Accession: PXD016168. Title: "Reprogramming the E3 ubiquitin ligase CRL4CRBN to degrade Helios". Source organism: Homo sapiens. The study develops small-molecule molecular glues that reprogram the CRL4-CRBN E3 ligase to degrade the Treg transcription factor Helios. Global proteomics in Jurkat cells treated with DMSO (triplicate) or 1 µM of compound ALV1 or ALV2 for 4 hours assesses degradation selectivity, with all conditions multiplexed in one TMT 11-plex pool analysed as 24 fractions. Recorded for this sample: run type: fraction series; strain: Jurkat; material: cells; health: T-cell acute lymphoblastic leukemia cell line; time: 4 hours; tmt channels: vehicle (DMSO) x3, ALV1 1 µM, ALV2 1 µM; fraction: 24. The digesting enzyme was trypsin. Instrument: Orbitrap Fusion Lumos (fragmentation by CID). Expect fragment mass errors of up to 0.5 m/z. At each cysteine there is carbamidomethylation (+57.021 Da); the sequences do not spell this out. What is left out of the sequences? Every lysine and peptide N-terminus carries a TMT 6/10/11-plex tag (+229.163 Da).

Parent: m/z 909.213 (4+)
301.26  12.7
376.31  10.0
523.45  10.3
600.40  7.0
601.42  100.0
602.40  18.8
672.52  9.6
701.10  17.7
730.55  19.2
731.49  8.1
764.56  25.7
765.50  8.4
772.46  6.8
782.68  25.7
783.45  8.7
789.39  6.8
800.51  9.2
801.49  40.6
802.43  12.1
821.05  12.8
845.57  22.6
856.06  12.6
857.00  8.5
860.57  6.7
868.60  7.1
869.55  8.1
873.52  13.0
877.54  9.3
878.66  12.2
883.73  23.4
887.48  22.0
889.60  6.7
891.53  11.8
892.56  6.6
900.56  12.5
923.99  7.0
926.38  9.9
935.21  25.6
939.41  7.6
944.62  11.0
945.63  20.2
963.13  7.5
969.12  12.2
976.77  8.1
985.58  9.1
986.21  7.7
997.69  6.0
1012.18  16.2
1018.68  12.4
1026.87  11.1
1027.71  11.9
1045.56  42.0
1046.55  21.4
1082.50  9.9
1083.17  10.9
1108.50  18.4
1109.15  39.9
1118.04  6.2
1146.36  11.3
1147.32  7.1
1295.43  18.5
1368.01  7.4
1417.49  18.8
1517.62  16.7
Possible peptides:
1. TAQQNGDTPEAQGLDITTYGESNLVAEPQK, 99%
Modified residues: only the fixed ones | Monoisotopic mass: 3632.8212 Da | Matched intensity: 57% | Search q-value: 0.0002 | Measured neutral mass: 3632.823 Da
Identified fragments:
m/z 376.31: y1
m/z 601.42: y3
m/z 301.26: y3(2+)
m/z 730.55: y4
m/z 801.49: y5
m/z 900.56: y6
m/z 672.52: y10(2+)
m/z 701.10: y11(2+)
m/z 782.68: y12(2+)
m/z 883.73: y14(2+)
m/z 997.69: y16(2+)
m/z 1082.50: y18(2+)
m/z 1295.43: y22(2+)
m/z 772.46: b5
m/z 944.62: b7
m/z 1045.56: b8
m/z 523.45: b8(2+)
m/z 821.05: b14(2+)
m/z 878.66: b15(2+)
m/z 935.21: b16(2+)
m/z 985.58: b17(2+)
m/z 1118.04: b19(2+)
m/z 1368.01: b24(2+)
m/z 1417.49: b25(2+)
m/z 1517.62: b27(2+)
m/z 869.55: b15-H2O(2+)
m/z 602.40: y3 isotope
m/z 731.49: y4 isotope
m/z 802.43: y5 isotope
m/z 1046.55: b8 isotope